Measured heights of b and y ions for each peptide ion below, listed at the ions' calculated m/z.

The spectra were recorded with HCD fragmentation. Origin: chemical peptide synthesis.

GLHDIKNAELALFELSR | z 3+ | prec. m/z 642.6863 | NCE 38
171.113	4	b2
175.119	24	y1
262.151	7	y2
308.172	20	b3
326.177	4	y5²⁺
375.235	33	y3
389.714	4	b7²⁺
423.199	41	b4
425.233	8	b8²⁺
489.754	6	b9²⁺
504.278	41	y4
536.283	31	b5
546.296	6	b10²⁺
581.814	3	b11²⁺
651.346	100	y5
664.378	6	b6
764.430	63	y6
776.412	1	b14²⁺
778.421	4	b7
835.467	68	y7
849.458	7	b8
948.551	34	y8
978.500	8	b9
1077.594	10	y9
1148.631	4	y10
1162.621	2	b11
1262.674	5	y11

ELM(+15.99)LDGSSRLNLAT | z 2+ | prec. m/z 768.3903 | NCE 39
120.066	20	y1
191.103	13	y2
243.134	33	b2
390.169	35	b3
687.415	4	y6
774.447	11	y7
861.479	12	y8
918.500	100	y9
1005.467	2	b9
1033.527	62	y10
1146.611	45	y11
1232.594	3	b11

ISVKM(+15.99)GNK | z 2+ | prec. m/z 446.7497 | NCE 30
147.113	50	y1
201.123	33	b2
261.156	100	y2
318.177	89	y3
346.692	13	y6²⁺
390.208	78	y7²⁺
465.213	13	y4
593.308	15	y5
632.344	15	b6
692.376	18	y6
779.408	61	y7

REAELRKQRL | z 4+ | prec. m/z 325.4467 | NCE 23
132.102	1	y1
234.157	1	y5³⁺
271.852	27	y6³⁺
272.682	1	y4²⁺
286.151	54	b2
288.203	2	y2
314.866	2	y7³⁺
338.545	6	y8³⁺
350.732	33	y5²⁺
357.188	38	b3
378.212	1	b6²⁺
389.895	6	b9³⁺
407.275	100	y6²⁺
416.262	5	y3
442.259	3	b7²⁺
471.796	58	y7²⁺
486.231	16	b4
506.288	1	b8²⁺
507.314	10	y8²⁺
544.357	3	y4
571.836	1	y9²⁺

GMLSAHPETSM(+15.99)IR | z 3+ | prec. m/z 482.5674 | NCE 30
175.119	4	y1
189.069	24	b2
302.153	3	b3
389.185	1	b4
425.210	13	y7²⁺
493.740	31	y8²⁺
522.270	2	y4
529.258	9	y9²⁺
572.774	56	y10²⁺
623.318	6	y5
629.316	100	y11²⁺
694.837	1	y12²⁺
752.361	6	y6
849.413	95	y7
986.472	2	y8

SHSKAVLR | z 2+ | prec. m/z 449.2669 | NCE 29
175.119	15	y1
225.098	88	b2
288.203	1	y2
312.130	11	b3
387.271	2	y3
405.751	23	y7²⁺
458.309	19	y4
511.262	2	b5
586.404	28	y5
673.436	100	y6

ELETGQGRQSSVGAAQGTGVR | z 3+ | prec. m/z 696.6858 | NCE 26
243.134	36	b2
309.172	7	y6²⁺
331.209	9	y3
344.690	10	y7²⁺
372.177	19	b3
408.720	7	y9²⁺
432.257	8	y4
458.254	9	y10²⁺
473.224	7	b4
489.278	69	y5
587.278	7	b11²⁺
617.337	52	y6
636.813	6	b12²⁺
665.323	9	b13²⁺
687.366	13	y14²⁺
700.842	10	b14²⁺
715.877	42	y15²⁺
759.411	25	y8
779.906	16	y16²⁺
808.417	55	y17²⁺
816.432	100	y9
858.940	88	y18²⁺
915.501	18	y10
923.462	87	y19²⁺
1089.565	6	y12
1173.549	9	b11